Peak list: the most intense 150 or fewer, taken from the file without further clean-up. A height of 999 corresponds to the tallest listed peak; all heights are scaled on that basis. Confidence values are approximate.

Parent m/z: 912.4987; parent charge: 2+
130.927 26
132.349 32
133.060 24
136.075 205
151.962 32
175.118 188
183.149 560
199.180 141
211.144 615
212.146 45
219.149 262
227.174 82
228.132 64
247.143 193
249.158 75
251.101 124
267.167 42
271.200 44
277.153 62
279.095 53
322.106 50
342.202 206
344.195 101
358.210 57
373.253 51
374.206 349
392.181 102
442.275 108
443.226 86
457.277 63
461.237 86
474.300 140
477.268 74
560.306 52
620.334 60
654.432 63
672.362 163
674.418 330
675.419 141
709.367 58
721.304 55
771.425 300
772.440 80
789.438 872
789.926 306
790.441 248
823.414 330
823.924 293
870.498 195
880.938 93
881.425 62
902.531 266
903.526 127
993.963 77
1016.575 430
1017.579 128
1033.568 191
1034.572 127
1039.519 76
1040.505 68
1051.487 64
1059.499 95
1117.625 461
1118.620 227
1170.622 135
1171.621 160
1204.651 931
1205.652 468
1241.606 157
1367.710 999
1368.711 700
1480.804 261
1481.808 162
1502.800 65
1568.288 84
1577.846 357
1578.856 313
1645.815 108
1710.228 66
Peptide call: VFPLYSTNIDSITVVR
How sure: high
Chemical formula: C84H134N20O25
Error: -0.0 ppm
Matched intensity: 71%
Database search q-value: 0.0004
Explained peaks:
1367.710: y12
1204.651: y11
789.438: y7
1368.711: y12 13C
211.144: int(PL)
183.149: int(PL-CO)
1205.652: y11 13C
1117.625: y10
1016.575: y9
1577.846: y14
374.206: int(PLY)
674.418: y6
1578.856: y14 13C
771.425: y7-H2O
902.531: y8
219.149: a2
1480.804: y13
790.441: y7 13C
1118.620: y10 13C
136.075: imm Y
247.143: b2
175.118: y1
1481.808: y13 13C
675.419: y6 13C
474.300: y4
1017.579: y9 13C
251.101: int(YS)
344.195: b3
461.237: int(PLYS)
249.158: int(LY-CO)
228.132: int(NI)
457.277: b4
277.153: int(LY)
620.334: b5
358.210: int(FPL)
373.253: y3
212.146: int(PL) 13C

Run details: Sample conditions: organism: bacterioplankton community (unclassified bacteria); material: seawater, 0.2-3 µm filter fraction (free-living bacteria); setting: coastal North Sea, 1 m depth, spring phytoplankton bloom; time: sampling day 7; time of day: 9 pm (late); fraction: gel slice 19. Peptides were produced with trypsin as the protease. Run on Q Exactive, fragmented with HCD.